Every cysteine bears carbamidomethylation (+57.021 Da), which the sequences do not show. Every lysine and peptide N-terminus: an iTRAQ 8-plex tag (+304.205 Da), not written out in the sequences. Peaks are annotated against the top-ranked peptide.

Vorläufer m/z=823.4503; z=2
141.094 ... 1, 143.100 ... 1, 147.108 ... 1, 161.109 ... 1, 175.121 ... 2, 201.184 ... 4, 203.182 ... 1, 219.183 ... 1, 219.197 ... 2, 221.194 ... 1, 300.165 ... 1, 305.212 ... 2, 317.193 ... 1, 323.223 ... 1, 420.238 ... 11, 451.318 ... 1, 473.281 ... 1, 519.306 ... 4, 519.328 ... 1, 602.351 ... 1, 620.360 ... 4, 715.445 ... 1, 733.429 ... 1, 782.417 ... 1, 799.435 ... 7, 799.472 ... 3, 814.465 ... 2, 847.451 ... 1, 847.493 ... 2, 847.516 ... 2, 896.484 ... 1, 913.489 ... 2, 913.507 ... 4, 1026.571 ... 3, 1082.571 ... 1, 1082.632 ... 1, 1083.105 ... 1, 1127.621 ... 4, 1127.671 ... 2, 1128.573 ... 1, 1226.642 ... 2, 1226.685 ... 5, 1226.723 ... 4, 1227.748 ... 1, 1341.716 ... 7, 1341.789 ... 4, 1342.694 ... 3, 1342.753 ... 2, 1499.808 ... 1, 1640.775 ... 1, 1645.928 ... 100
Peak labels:
  175.121 y1
  317.193 y3
  473.281 y5
  799.435 y8
  913.489 y9
  1026.571 y10
  1127.621 y11
  1226.685 y12
  420.238 b1
  519.306 b2
  620.360 b3
  733.429 b4
  847.493 b5
  300.165 y3-NH3
  782.417 y8-NH3
  602.351 b3-H2O
  814.465 precursor-H2O^2
  305.212 tag ion
Interpretation: DVTINPQTGVAAR 99%
Monoisotopic mass: 1644.9102 Da
Matched intensity: 25%
Backbone bonds with an ion: 8 of 12
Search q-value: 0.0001
Neutral mass: 1644.886 Da

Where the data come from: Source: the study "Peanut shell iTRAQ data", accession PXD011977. The origin of the sample is Arachis hypogaea. The sample: run type: fraction series; material: shell; extract: high-pH reversed-phase peptide fraction; itraq channels: mixed treatment conditions. Enzyme: trypsin. Mass spectrometer: TripleTOF 5600.